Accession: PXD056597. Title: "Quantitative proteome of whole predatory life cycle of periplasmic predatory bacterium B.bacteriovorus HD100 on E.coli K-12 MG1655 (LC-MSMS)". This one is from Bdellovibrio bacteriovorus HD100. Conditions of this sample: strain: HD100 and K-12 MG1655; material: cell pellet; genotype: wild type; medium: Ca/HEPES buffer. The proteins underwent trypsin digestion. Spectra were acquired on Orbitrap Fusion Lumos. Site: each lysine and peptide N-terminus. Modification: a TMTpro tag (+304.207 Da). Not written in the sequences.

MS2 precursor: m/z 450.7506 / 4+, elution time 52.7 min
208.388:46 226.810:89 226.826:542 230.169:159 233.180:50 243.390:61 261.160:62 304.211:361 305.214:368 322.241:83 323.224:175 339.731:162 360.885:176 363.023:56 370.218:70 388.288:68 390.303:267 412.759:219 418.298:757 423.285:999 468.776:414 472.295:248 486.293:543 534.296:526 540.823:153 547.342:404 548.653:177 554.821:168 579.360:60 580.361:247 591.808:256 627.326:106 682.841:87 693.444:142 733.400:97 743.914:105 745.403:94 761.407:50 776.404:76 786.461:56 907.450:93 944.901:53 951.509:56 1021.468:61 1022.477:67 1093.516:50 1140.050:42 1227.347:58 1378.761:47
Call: IEADMEEARK
Confidence in the match: near certain
Molecular formula: C64[13C]14H132N16[15N]4O25S
Monoisotopic mass: 1798.9744 Da
Precursor error: -0.6 ppm
Neutral mass: 1798.973 Da
What each peak is:
| m/z | ion |
|---|---|
| 304.211 | y2(2+) |
| 339.731 | y3(2+) |
| 226.826 | y3(3+) |
| 468.776 | y5(2+) |
| 534.296 | y6(2+) |
| 591.808 | y7(2+) |
| 627.326 | y8(2+) |
| 418.298 | b1 |
| 547.342 | b2 |
| 733.400 | b4 |
| 682.841 | y9-H2O(2+) |
| 390.303 | a1 |
| 305.214 | intact tag |